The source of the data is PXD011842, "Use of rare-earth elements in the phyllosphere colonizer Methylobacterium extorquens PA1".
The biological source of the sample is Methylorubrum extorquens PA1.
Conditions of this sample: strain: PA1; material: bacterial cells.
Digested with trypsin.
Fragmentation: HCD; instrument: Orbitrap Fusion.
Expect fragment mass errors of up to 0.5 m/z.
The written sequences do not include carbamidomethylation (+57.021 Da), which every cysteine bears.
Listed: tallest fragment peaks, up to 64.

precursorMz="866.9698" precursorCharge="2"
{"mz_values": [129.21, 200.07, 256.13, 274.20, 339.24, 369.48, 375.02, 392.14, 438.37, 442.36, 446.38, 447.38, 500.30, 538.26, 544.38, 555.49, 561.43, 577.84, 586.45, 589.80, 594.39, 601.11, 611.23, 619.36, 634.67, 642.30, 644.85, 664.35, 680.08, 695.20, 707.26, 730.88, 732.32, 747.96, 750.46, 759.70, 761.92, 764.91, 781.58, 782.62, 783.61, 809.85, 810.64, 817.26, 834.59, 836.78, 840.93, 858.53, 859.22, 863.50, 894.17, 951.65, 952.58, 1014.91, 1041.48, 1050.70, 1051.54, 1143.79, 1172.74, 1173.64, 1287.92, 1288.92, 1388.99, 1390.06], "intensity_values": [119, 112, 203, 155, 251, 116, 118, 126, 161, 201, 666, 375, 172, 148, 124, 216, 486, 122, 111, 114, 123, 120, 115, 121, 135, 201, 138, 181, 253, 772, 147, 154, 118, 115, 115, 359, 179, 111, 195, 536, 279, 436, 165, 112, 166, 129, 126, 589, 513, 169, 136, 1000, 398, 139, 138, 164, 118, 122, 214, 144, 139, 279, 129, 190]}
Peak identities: b(3)-H2O 256.13 | b(3) 274.20 | b(5) 442.36 | y(4) 446.38 | y(5)-NH3 544.38 | b(6) 555.49 | y(5) 561.43 | y(13)++ or b(14)++ 695.20 | b(8) 782.62 | b(8) M+1 783.61 | y(16)++ 809.85 | y(9) 951.65 | y(9) M+1 952.58 | y(10) 1050.70 | y(10) M+1 1051.54 | b(12) 1172.74 | b(12) M+1 1173.64 | b(13) 1287.92 | y(13) 1388.99
Peptide: DTGAPIKVPVGHN(deam)TLGR, very likely
Modified residues: deamidation on N13
Elemental formula: C75H125N23O24
Theoretical neutral mass: 1731.9268 Da
Error: -1.0 ppm
Matched intensity: 45%
Bonds covered: 9 of 16
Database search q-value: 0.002
Protein: ATP synthase subunit beta (atpD, A0A1S1P256)
Precursor neutral mass: 1731.925 Da
Residues the ladder does not order: T2-G3, P9-H12, T14-R17